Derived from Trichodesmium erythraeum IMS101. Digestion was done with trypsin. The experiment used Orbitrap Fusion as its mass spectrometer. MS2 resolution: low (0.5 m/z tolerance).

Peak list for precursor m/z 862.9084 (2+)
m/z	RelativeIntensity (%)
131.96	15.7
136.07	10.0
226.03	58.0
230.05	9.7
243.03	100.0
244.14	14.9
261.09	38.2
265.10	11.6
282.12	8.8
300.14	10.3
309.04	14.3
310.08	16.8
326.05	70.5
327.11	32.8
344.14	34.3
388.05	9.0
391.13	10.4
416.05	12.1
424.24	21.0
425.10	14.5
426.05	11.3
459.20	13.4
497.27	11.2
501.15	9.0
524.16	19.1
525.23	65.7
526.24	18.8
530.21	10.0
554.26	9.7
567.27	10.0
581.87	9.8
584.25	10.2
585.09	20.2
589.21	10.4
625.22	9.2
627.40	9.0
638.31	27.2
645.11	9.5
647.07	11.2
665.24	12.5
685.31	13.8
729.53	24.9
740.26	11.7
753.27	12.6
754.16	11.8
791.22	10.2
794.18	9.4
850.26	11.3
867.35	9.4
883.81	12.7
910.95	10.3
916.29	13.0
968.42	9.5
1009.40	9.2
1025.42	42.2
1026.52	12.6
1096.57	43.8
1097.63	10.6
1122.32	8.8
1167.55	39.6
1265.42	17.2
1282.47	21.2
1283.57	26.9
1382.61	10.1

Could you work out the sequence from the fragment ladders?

Precursor (2+) at m/z 862.9084: neutral mass 1723.802 Da.

From the C-terminus, the y series, with water plus one proton (19.018) as its origin:
y2 261.09: +242.07 = possibly E + L/I, or K/Q + N (order not shown)
y3 424.24: +163.15 = Y
y4 525.23: +100.99 = T
y5 638.31: +113.08 = L/I
y6 753.27: +114.96 = D
y7 867.35: +114.08 = N
y8 968.42: +101.07 = T
y9 1025.42: +57.00 = G
y10 1096.57: +71.15 = A
y11 1167.55: +70.98 = A
y12 1282.47: +114.92 = D
From the final y ion to the whole peptide (MH+): 442.34 = residues not identified by this step

The b ladder begins at 1.007 (a proton) and is read from the N-terminus:
b2 243.03: +242.02 = possibly E + L/I, or K/Q + N (order not shown)
b3 344.14: +101.11 = T

Between the cleavages of b 344.14 and y 1282.47, by the precursor mass: 99.21 = V

What the steps support is [gap 242.02]TVDAAGTNDLTY[gap 242.07]; they leave the rest open. Read L as L or I.

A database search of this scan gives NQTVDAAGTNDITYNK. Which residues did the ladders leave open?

NQ weighs 242.102, for the gap of 242.02.
NK weighs 242.138, for the gap of 242.07.
Calculated mass 1723.801 Da; observed 1723.802 Da.

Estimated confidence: 99%
What each peak is: 261.09 [y2]; 424.24 [y3]; 525.23 [y4]; 638.31 [y5]; 753.27 [y6]; 867.35 [y7]; 968.42 [y8]; 1025.42 [y9]; 1096.57 [y10]; 1167.55 [y11]; 584.25 [y11++]; 1282.47 [y12]; 243.03 [b2]; 344.14 [b3]; 226.03 [b2-NH3]; 326.05 [b3-H2O]; 740.26 [b8-NH3]; 1283.57 [b13-H2O]; 530.21 [a5]; 136.07 [Y immonium]; 526.24 [y4 isotope]; 1026.52 [y9 isotope]; 1097.63 [y10 isotope]